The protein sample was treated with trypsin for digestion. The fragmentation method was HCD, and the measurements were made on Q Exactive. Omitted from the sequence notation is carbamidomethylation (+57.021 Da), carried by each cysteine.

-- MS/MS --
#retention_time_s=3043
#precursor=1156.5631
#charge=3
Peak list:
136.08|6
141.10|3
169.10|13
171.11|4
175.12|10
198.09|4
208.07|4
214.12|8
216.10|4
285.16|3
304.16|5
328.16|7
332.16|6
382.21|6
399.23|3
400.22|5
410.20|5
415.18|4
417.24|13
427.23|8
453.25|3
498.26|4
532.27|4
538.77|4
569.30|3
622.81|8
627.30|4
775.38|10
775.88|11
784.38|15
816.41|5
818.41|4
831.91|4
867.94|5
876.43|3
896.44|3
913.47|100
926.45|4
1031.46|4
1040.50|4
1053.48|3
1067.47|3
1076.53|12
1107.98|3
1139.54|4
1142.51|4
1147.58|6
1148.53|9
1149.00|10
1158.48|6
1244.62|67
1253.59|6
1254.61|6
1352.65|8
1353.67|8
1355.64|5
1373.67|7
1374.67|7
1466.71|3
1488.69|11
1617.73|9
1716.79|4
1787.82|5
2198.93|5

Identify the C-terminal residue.
R (arginine).

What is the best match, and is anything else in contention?
GGVNVAAGAAAHNYVNTIAVEDEPAYPGNLDLER [confident, 99%]

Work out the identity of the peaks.
913.47 = y8 | 1244.62 = y11 | 784.38 = b17²⁺ | 169.10 = PA internal | 417.24 = y3 | 1076.53 = y9 | 1488.69 = y13 | 775.88 = b17-NH3²⁺ | 775.38 = b17-H2O²⁺ | 175.12 = y1 | 1617.73 = y14 | 427.23 = b5 | 1352.65 = b15 | 214.12 = b3 | 622.81 = y11²⁺ | 1374.67 = y12+i | 328.16 = b4 | 1373.67 = y12 | 1147.58 = y10 | 332.16 = PAY internal | 1253.59 = b14 | 136.08 = imm Y | 382.21 = PGNL internal | 1787.82 = y16 | 304.16 = y2 | 410.20 = b5-NH3 | 400.22 = y3-NH3 | 867.94 = b19-NH3²⁺ | 816.41 = y7 | 1355.64 = y12-H2O | 627.30 = b14²⁺ | 216.10 = NT internal | 538.77 = y9²⁺ | 1716.79 = y15 | 831.91 = b18-H2O²⁺ | 498.26 = b6 | 198.09 = NT-H2O internal | 415.18 = AVED internal | 171.11 = VA internal | 532.27 = y4 | 876.43 = b19²⁺ | 285.16 = NVA internal | 141.10 = PA-CO internal | 569.30 = b7 | 896.44 = y8-NH3 | 399.23 = y3-H2O | 1466.71 = b16